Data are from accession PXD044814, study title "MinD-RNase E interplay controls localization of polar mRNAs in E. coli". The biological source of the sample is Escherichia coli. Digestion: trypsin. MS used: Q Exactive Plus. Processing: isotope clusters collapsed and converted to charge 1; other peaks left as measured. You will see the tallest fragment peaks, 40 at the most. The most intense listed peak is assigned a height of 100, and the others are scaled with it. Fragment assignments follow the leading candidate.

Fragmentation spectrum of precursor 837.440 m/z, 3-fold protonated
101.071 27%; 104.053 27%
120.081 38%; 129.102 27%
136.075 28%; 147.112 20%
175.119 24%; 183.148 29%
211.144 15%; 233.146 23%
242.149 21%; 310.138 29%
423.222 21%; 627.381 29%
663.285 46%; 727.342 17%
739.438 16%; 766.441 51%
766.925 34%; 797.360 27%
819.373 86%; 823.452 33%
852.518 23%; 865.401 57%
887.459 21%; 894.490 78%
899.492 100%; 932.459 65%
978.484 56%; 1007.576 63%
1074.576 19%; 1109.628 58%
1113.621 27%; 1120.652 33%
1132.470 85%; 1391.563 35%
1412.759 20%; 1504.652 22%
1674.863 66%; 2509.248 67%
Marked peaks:
- y1, 175.119
- y6, 663.285
- y8, 819.373
- y9, 932.459
- b3, 242.149
- b8, 739.438
- b9, 852.518
- imm. M, 104.053
Shortlist:
* VAALVGEVLPDGMVNIIGVGSC[Carbamidomethyl]PSR | 90%
Modified residues: carbamidomethylation on C22
Calculated mass: 2509.3033 Da
Cleavages seen: 7 of 24
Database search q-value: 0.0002
Neutral mass: 2509.298 Da
Residues whose order the peaks leave open: V1-A3, L4-V8, P10-I16, G18-V19, G20-S24